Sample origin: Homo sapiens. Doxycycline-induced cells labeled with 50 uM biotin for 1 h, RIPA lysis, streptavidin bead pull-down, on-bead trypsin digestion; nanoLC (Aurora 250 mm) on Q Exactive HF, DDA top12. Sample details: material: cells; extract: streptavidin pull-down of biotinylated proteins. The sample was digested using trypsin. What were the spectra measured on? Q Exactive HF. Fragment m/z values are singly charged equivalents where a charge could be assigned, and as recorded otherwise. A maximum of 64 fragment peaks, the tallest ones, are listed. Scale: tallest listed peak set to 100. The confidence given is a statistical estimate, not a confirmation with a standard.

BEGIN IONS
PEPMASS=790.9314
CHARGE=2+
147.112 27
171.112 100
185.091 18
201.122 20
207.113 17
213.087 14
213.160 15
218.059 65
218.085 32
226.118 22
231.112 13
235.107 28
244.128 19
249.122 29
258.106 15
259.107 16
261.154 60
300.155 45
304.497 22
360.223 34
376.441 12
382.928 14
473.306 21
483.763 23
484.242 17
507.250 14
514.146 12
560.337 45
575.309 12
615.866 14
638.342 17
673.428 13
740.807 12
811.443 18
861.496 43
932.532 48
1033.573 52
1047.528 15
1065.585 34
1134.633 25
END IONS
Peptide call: GIEFTTASTLSLVNK
Chance of being right: 99%
Other candidates: nothing close
Formula: C70H117N17O24 | Monoisotopic mass: 1579.8457 Da | Precursor mass error: +1.6 ppm | Intensity explained: 57% | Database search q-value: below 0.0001 | Protein: Protein SON (SON, P18583) | Position in protein: 1611-1625 | Organism: Homo sapiens | Stretches of unproven order: G1-I2, S8-T9
Fragment annotation: 147.11 y1; 261.15 y2; 360.22 y3; 473.31 y4; 560.34 y5; 673.43 y6; 861.50 y8; 932.53 y9; 1033.57 y10; 1134.63 y11; 171.11 b2; 300.16 b3; 244.13 y2-NH3; 201.12 internal-LS; 213.16 internal-LV; 231.11 internal-FT-H2O; 249.12 internal-FT